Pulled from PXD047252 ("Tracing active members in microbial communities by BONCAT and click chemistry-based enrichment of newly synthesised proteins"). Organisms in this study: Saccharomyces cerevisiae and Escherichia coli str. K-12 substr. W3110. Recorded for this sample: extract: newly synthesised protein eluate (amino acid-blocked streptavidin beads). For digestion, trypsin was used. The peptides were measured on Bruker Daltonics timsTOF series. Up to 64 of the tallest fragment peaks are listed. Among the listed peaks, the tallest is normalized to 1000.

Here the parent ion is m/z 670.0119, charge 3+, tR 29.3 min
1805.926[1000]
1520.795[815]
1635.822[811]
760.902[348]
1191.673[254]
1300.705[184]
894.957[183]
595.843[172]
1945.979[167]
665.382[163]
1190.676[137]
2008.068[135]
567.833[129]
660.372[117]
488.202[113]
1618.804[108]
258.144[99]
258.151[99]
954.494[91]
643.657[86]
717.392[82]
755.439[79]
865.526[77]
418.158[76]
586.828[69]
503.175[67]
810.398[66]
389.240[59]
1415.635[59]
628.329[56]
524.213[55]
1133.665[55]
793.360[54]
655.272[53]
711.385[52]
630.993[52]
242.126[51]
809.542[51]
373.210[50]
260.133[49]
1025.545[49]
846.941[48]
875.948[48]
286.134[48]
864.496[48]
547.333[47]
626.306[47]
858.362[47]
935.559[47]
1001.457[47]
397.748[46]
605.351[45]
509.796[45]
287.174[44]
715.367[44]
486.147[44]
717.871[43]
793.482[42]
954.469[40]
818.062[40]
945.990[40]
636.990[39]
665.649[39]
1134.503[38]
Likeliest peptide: TTGLDSDQGPTAAKYILEK
Estimated confidence: 99%
Close rivals: none
Elemental formula: C87H142N22O32
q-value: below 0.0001
Residues the ladder does not order: G3-L4, D7-Q8, P10-T11, Y15-I16, L17-K19
Ion assignments:
1805.926[1000] y17
1520.795[815] y14
1635.822[811] y15
760.902[348] y14²⁺
1191.673[254] unassigned
1300.705[184] unassigned
894.957[183] y17-NH3²⁺
595.843[172] y11²⁺
1945.979[167] unassigned
665.382[163] y5
1190.676[137] y11
2008.068[135] unassigned
567.833[129] unassigned
660.372[117] unassigned
488.202[113] unassigned
1618.804[108] y15-NH3
258.144[99] y2-H2O
258.151[99] unassigned
954.494[91] unassigned
643.657[86] unassigned
717.392[82] y13²⁺
755.439[79] unassigned
865.526[77] unassigned
418.158[76] unassigned
586.828[69] unassigned
503.175[67] unassigned
810.398[66] b16²⁺
389.240[59] y3
1415.635[59] unassigned
628.329[56] unassigned
524.213[55] unassigned
1133.665[55] y10
793.360[54] unassigned
655.272[53] unassigned
711.385[52] unassigned
630.993[52] unassigned
242.126[51] unassigned
809.542[51] unassigned
373.210[50] b4
260.133[49] unassigned
1025.545[49] unassigned
846.941[48] unassigned
875.948[48] unassigned
286.134[48] unassigned
864.496[48] unassigned
547.333[47] unassigned
626.306[47] unassigned
858.362[47] unassigned
935.559[47] y8
1001.457[47] unassigned
397.748[46] unassigned
605.351[45] unassigned
509.796[45] y9-H2O²⁺
287.174[44] unassigned
715.367[44] unassigned
486.147[44] unassigned
717.871[43] unassigned
793.482[42] y6
954.469[40] unassigned
818.062[40] unassigned
945.990[40] unassigned
636.990[39] unassigned
665.649[39] unassigned
1134.503[38] unassigned